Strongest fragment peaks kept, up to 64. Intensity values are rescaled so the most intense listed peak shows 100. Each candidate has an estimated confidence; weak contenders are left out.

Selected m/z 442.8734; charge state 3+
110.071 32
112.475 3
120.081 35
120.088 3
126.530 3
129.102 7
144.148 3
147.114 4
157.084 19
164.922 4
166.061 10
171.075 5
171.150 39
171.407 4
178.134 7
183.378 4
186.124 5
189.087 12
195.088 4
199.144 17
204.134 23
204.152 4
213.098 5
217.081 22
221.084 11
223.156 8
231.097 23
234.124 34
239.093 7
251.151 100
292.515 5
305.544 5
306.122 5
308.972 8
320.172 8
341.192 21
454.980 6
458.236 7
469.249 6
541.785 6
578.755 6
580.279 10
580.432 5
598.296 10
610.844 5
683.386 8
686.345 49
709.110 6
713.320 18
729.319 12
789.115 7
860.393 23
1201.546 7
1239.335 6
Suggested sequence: LHSEFDEQHGK, 0.99
Modifications: none | Elemental formula: C57H83N17O20 | Cleavages seen: 8 of 10 | Precursor neutral mass: 1325.598 Da | Residues the ladder does not order: L1-H2, S3-E4
Peak assignments: imm. H (110.071), imm. F (120.081), y1-H2O (129.102), y1 (147.114), y2-H2O (186.124), SE-CO internal (189.087), HG internal (195.088), y2 (204.134), SE internal (217.081), a2 (223.156), b2 (251.151), b3-H2O (320.172), y3 (341.192), y4 (469.249), y5-H2O (580.279), y5 (598.296), y6 (713.320), b6 (729.319), y7 (860.393)

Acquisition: The sample material stems from Homo sapiens. Fragment ions were generated by HCD.